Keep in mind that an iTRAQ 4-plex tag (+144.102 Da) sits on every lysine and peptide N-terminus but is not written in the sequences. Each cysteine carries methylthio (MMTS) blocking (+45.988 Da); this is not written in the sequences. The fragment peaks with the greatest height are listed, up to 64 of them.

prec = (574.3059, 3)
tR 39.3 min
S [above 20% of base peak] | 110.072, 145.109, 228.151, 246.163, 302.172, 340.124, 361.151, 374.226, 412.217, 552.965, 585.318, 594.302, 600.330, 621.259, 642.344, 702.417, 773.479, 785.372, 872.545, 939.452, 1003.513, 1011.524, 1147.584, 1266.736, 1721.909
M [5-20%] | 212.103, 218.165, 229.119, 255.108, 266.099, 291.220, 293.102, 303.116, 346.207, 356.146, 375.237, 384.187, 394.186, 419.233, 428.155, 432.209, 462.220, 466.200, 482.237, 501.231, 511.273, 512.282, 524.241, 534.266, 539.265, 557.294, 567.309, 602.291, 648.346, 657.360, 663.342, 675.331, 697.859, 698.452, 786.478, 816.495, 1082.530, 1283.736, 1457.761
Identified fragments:
ion	m/z
y1 +K	291.22
y6^2+	419.23
b4	585.32
y6-64	773.48
y7-64	872.55
y12-18	1457.76
b4-18	567.31
a1	218.17
whole tag	145.11
First choice: TQPNAEVATAM(ox)RK (confidence 90%)
Elemental formula: C66[13C]6H125N21[15N]2O23S
Backbone bonds with an ion: 3 of 12
Protein match: Phosphate-binding protein PstS (pstS, A0A2W1JZK2)
Neutral mass: 1719.896 Da
Order not fixed by the main ion series: T1-N4, A5-V7, A8-R12

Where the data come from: The material is from Acidithiobacillus ferrooxidans ATCC 53993. Recorded for this sample: strain: ATCC 53993; material: cells; itraq mix: control (114), adapted to 100 mM CdSO4 (115), 60 min shock in 75 mM CdSO4 (116). Proteins were proteolysed with trypsin. Acquisition instrument: TripleTOF 5600.